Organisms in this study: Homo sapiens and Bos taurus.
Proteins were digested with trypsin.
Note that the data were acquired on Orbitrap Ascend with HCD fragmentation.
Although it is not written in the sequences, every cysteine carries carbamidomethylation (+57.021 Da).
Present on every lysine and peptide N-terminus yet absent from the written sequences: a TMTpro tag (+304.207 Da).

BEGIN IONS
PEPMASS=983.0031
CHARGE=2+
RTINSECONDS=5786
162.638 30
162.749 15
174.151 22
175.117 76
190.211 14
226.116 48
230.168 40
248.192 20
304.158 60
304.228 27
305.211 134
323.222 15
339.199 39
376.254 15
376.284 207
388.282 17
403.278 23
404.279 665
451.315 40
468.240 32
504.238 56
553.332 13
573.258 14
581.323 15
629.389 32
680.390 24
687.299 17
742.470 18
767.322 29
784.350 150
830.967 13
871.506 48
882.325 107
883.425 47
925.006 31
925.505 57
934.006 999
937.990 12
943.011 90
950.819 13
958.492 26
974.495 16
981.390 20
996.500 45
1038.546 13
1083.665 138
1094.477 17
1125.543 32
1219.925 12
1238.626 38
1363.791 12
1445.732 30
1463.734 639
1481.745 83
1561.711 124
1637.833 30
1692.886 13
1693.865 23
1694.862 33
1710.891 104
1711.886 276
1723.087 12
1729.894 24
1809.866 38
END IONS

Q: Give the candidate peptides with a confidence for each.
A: VPQLEIVPNS[+79.9663]AEER (99%)

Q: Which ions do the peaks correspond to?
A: 175.117 = y1; 226.116 = PQ internal; 304.158 = y2; 305.211 = cleaved tag; 339.199 = PQL internal; 376.284 = a1; 404.279 = b1; 468.240 = PQLE internal; 504.238 = y4; 573.258 = y5-H3PO4; 581.323 = PQLEI internal; 629.389 = b3; 680.390 = PQLEIV internal; 687.299 = y6-H3PO4; 742.470 = b4; 784.350 = y7-H3PO4; 871.506 = b5; 882.325 = y7; 883.425 = y8-H3PO4; 934.006 = prec-H3PO4^2; 981.390 = y8; 996.500 = y9-H3PO4; 1083.665 = b7; 1094.477 = y9; 1125.543 = y10-H3PO4; 1238.626 = y11-H3PO4; 1463.734 = y13-H3PO4; 1561.711 = y13; 1692.886 = b13-H3PO4

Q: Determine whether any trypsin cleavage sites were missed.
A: There are none.

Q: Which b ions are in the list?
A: b1, b3, b4, b5 and b7.

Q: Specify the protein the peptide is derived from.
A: Alpha-S1-casein (CSN1S1, P02662, Bos taurus), residues 121 to 134.

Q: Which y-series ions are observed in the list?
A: y1, y2, y4, y7, y8, y9 and y13.